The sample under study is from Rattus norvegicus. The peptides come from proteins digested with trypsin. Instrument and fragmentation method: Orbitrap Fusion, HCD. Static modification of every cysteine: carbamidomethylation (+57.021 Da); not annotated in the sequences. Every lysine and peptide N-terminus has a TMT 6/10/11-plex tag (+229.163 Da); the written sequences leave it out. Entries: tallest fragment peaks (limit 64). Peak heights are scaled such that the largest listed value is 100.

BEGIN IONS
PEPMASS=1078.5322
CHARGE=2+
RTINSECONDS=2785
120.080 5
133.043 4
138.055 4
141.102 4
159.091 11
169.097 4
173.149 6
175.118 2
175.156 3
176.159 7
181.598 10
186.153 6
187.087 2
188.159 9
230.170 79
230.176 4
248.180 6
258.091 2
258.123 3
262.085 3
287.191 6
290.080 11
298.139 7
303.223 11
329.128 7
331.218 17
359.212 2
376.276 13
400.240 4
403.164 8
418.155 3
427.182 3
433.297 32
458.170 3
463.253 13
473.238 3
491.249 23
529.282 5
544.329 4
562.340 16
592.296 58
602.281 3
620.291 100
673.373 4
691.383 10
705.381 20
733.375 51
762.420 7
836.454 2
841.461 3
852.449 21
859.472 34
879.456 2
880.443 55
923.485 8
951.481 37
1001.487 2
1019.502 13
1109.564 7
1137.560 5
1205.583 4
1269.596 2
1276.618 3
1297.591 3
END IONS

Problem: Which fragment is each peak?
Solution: y1 +K 376.276, y2 +G 433.297, y3 +E 562.340, y4 +E 691.383, y5 +A 762.420, y6 +P 859.472, y7 +C 1019.502, y8 +W 1205.583, y9 +A 1276.618, b1 +T 331.218, b2 +C 491.249, b3 +E 620.291, b4 +I 733.375, b5 +F 880.443, b6 +A 951.481, b7 +W 1137.560, b8 +C 1297.591, y3-H2O 544.329, y4-H2O 673.373, y6-H2O 841.461, y7-H2O 1001.487, b2-H2O 473.238, b3-H2O 602.281, a1 303.223, a2 463.253, a3 592.296, a4 705.381, a5 852.449, a6 923.485, a7 1109.564, a8 1269.596, int. PA-CO 141.102, int. PA 169.097, int. CP 258.091, int. AW 258.123, int. CE-CO 262.085, int. CE 290.080, int. PAE 298.139, int. CPA 329.128, int. CEI 403.164, int. AWC 418.155, int. PAEE 427.182, int. CPAE 458.170, imm. F 120.080, imm. C(cam) 133.043, imm. W 159.091, cleaved tag 230.170

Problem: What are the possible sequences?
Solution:
1) TCEIFAWCPAEEGK 0.99